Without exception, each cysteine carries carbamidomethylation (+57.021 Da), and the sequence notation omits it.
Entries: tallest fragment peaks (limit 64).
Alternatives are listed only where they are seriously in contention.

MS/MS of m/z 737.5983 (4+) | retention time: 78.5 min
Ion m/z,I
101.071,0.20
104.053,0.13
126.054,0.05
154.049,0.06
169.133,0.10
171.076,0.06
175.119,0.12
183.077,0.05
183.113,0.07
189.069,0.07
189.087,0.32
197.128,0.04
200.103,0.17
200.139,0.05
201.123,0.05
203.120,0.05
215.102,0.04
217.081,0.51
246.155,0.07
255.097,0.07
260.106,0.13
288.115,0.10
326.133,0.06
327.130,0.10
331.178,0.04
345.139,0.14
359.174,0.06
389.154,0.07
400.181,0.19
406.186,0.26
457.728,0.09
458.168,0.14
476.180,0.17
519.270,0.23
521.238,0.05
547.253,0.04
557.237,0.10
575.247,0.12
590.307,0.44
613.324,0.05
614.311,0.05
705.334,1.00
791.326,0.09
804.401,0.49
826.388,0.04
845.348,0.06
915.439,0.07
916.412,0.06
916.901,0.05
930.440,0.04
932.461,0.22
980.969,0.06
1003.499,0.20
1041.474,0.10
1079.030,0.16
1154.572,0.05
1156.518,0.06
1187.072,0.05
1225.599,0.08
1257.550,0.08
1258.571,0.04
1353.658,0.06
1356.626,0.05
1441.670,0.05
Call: SEAGMVTDPVTCRPDNTLAQVDALCAR [99%]
Calculated monoisotopic mass: 2946.3634 Da
Error: +0.2 ppm
Matched intensity: 80%
Neutral mass: 2946.364 Da
Residues the ladder does not order: S1-E2, T7-D8, P9-V10, C12-L18
Annotated peaks: Q immonium (101.071); M immonium (104.053); PV-CO internal (169.133); y1 (175.119); VT-H2O internal (183.113); GM internal (189.069); a2 (189.087); PV internal (197.128); AQ internal (200.103); VT internal (201.123); VD internal (215.102); b2 (217.081); y2 (246.155); AGM internal (260.106); b3 (288.115); b4-H2O (327.130); b4 (345.139); AGMV internal (359.174); y3 (406.186); y8-H2O++ (457.728); b5-H2O (458.168); b5 (476.180); y4 (519.270); a6 (547.253); b6-H2O (557.237); b6 (575.247); y5 (590.307); PVTCR internal (614.311); y6 (705.334); b8 (791.326); y7 (804.401); y8-NH3 (915.439); y16++ (930.440); y8 (932.461); y17++ (980.969); y9 (1003.499); y19++ (1079.030); y21++ (1187.072)

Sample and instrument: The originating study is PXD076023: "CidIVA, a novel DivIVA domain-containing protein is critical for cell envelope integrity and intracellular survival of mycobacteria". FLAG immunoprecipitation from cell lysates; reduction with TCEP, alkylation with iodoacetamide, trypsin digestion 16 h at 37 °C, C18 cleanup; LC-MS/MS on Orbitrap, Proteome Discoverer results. Sample details: organism: Mycobacterium smegmatis; material: cell lysate immunoprecipitate; treatment: anti-FLAG pull-down; time: 12 h growth. Digested with trypsin. Instrument = orbitrap; fragmentation = HCD.